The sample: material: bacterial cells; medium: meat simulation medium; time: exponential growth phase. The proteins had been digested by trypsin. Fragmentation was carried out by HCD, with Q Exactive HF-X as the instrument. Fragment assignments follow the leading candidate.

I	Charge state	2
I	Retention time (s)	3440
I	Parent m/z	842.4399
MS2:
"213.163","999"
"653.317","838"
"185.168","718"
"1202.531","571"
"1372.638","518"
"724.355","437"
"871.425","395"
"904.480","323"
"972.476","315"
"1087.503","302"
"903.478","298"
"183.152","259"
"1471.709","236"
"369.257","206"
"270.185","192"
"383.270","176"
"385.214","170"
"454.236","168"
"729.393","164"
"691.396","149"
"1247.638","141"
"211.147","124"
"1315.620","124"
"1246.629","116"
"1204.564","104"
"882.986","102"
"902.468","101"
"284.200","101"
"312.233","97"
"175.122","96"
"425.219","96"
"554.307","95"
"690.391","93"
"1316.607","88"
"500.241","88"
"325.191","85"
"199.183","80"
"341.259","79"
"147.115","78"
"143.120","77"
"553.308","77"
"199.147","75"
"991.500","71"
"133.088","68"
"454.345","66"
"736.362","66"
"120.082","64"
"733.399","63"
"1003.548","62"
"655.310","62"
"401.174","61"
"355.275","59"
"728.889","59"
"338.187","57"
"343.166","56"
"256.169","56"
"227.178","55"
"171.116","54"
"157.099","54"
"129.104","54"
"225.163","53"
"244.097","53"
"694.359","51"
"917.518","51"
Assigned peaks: 213.163: b2, 653.317: y5, 185.168: a2, 1202.531: y10, 1372.638: y12, 724.355: y6, 871.425: y7, 972.476: y8, 1087.503: y9, 1471.709: y13, 369.257: b4, 270.185: internal-VGL, 385.214: internal-VGLD, 1315.620: y11, 312.233: b3, 175.122: y1, 425.219: y3, 341.259: a4, 143.120: internal-GL-CO, 199.147: internal-VV, 736.362: y13²⁺, 120.082: immonium F, 401.174: internal-GLDD, 338.187: y2, 256.169: internal-VVG, 171.116: internal-GL, 157.099: internal-VG, 129.104: internal-VG-CO
Leading candidate: LVVGLDDTFAPMSYR (99%)
Mods: none; Theoretical neutral mass: 1682.8338 Da; Explained intensity: 65%; Precursor neutral mass: 1682.865 Da; Order not fixed by the main ion series: L1-V2, P11-M12